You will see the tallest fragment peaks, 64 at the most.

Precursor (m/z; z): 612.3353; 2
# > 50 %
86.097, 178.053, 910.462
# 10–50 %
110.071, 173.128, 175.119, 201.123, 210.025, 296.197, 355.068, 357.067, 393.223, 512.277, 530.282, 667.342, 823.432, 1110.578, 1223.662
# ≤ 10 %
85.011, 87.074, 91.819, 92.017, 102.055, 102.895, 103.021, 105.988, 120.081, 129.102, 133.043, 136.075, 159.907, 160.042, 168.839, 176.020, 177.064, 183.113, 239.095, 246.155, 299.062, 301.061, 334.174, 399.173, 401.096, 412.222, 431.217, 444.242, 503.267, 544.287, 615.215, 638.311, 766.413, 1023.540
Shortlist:
#1 ISLSGVHHFAR (99%)
Elemental formula: C55H86N18O14; Theoretical neutral mass: 1222.6571 Da; Error: -0.9 ppm; Share of listed intensity explained: 67%; Protein: Calsyntenin-1 (CLSTN1, O94985); Location: 655-665; Species: Homo sapiens
Fragment ions:
y1	175.119
y2	246.155
y3	393.223
y4	530.282
y5	667.342
y5 2+	334.174
y6	766.413
y7	823.432
y7 2+	412.222
y8	910.462
y9	1023.540
y9 2+	512.277
y10	1110.578
b2	201.123
y9-H2O 2+	503.267
b2-H2O	183.113
b3-H2O	296.197
a2	173.128
p	1223.662
int(GVHH)	431.217
immonium L/I	86.097
immonium H	110.071
immonium F	120.081

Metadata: The sample was taken from Homo sapiens. Recorded for this sample: material: cerebrospinal fluid. Enzyme: trypsin. Acquisition was done on Q Exactive. Charge deconvolution was applied to those fragments whose charge was readable.